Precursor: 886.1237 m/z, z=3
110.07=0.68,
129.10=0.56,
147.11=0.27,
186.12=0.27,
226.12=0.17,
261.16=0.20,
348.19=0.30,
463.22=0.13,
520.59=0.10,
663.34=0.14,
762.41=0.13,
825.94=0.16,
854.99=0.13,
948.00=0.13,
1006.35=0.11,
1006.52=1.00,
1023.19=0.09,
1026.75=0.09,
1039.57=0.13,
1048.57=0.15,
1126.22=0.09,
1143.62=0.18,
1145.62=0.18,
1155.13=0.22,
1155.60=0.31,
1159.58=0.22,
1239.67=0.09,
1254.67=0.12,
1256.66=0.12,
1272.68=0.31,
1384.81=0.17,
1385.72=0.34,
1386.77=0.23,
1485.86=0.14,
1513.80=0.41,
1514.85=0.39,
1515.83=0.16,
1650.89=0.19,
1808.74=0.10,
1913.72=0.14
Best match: NVDARWTTSQLLQHPFVTVDSNK (high)
Elemental formula: C117H182N34O37 | Precursor error: +3.3 ppm | Intensity explained: 49% | Cleavages seen: 7 of 22 | Protein's organism: Homo sapiens | Observed mass: 2655.349 Da
Marked peaks: y9 at 1006.52, Imm-H at 110.07, y1-H2O at 129.10, b13 at 1513.80, b12 at 1385.72, y20-H2O(2+) at 1155.60, y3 at 348.19, y1 at 147.11, a2 at 186.12, y2 at 261.16, y4 at 463.22

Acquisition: The sample comes from Homo sapiens. Peptides were generated by digestion with trypsin. Which fragmentation method? HCD.